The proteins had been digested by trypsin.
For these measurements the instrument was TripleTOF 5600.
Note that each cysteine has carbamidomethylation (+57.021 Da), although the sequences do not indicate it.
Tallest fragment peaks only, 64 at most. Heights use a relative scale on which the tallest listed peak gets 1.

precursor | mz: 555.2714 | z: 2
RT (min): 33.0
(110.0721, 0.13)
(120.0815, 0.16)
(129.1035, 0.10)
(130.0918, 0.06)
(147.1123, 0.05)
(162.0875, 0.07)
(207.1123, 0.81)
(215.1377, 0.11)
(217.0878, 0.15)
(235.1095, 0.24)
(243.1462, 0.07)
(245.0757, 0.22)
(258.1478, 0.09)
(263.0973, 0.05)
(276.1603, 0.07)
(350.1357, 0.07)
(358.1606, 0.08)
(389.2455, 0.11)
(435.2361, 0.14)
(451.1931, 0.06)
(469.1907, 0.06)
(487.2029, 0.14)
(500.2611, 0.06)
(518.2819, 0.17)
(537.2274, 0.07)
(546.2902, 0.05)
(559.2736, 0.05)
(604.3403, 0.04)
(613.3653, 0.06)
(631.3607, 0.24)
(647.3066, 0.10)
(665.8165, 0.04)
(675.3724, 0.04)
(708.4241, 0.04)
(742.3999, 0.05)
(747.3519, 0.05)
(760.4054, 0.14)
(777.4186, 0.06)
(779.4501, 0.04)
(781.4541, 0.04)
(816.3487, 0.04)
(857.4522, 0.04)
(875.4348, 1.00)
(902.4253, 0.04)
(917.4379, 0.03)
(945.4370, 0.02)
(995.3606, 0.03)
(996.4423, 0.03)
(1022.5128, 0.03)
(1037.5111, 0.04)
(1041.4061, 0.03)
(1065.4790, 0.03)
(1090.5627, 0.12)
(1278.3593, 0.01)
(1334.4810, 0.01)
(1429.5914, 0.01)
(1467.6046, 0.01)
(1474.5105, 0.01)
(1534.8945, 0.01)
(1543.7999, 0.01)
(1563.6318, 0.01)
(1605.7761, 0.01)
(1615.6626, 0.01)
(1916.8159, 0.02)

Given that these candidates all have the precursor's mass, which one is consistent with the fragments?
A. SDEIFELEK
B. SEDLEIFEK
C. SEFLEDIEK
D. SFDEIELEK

Answer: D

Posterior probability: 0.99
Labelled peaks:
- imm F, 120.0815
- y(1)-H2O+, 129.1035
- y(1)+, 147.1123
- a(2)+, 207.1123
- b(2)+, 235.1095
- int DE, 245.0757
- y(2)-H2O+, 258.1478
- y(2)+, 276.1603
- b(3)+, 350.1357
- int DEI, 358.1606
- y(3)+, 389.2455
- int DEIE, 487.2029
- y(4)+, 518.2819
- y(5)-H2O+, 613.3653
- y(5)+, 631.3607
- y(6)-H2O+, 742.3999
- y(6)+, 760.4054
- y(7)+, 875.4348
- b(8)-H2O+, 945.4370
- y(8)+, 1022.5128